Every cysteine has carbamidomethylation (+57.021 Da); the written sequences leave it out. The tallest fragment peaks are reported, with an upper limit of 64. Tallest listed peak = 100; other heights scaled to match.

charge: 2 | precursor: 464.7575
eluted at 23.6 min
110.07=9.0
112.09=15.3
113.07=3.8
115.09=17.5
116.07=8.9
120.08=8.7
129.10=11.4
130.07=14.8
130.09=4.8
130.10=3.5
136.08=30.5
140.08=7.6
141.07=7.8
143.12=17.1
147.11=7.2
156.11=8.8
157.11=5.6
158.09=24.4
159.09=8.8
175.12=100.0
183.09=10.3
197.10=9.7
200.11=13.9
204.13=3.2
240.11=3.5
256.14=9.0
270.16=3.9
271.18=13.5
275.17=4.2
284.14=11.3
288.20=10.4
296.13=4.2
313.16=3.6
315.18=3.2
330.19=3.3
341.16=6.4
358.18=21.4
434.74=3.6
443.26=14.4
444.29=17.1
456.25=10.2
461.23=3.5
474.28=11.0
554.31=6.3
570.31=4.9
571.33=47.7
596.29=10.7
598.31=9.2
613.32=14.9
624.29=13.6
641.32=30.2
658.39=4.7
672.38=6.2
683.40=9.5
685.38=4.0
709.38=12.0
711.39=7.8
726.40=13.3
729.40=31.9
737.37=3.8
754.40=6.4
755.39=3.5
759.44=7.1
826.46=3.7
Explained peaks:
- imm R-NH3, 112.09
- y1-H2O, 157.11
- y1-NH3, 158.09
- imm W, 159.09
- y1, 175.12
- b1, 200.11
- b2-NH3, 240.11
- PW-CO internal, 256.14
- y2-NH3, 271.18
- PW internal, 284.14
- y2, 288.20
- a3, 330.19
- b3-NH3, 341.16
- b3, 358.18
- p-NH3++, 456.25
- y3, 474.28
- y4-NH3, 554.31
- y4, 571.33
- a5, 613.32
- b5-NH3, 624.29
- b5, 641.32
- y5, 672.38
- y6-H2O, 711.39
- a6, 726.40
- y6, 729.40
- b6-NH3, 737.37
- b6, 754.40
Likeliest peptide: [Carbamyl]-RGTPWLR
Certainty: 99%
Modifications: carbamylation on the N-terminus; Molecular formula: C41H65N15O10; Calculated mass: 927.5039 Da; Share of listed intensity explained: 59%; Bonds covered: 6 of 6; From protein: Thymidine phosphorylase (TYMP, P19971); Location: 433-439; Precursor neutral mass: 927.500 Da

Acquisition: Material from Homo sapiens was analysed. Sample conditions: clinical group: histologically normal; time: adult; material: monocytes; extract: basic reversed-phase peptide fractionation; method: basic reversed-phase fractionation, LTQ Orbitrap Velos; fraction: 10. Proteins were subjected to digestion with trypsin. The peptide ions were fragmented by HCD.